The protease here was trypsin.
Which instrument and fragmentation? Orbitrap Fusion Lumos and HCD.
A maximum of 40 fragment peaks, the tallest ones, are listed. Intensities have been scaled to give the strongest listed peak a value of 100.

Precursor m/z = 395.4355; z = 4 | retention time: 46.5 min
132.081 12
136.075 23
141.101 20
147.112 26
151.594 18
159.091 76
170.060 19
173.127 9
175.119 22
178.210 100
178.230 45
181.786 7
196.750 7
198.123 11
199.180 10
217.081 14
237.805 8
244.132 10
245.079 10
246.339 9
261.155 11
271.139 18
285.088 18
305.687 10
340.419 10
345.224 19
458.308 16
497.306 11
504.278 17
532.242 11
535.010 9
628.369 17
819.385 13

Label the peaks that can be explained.
147.112 y_1 +K; 261.155 y_2 +N; 504.278 y_4 +DK; 819.385 y_6 +EW; 532.242 y_8++ +DE; 244.132 y_2-NH3; 159.091 Imm-W

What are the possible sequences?
SK[GG]WDEEWDKNK, near certain, 98%

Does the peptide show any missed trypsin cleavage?
It contains 1, located after K9.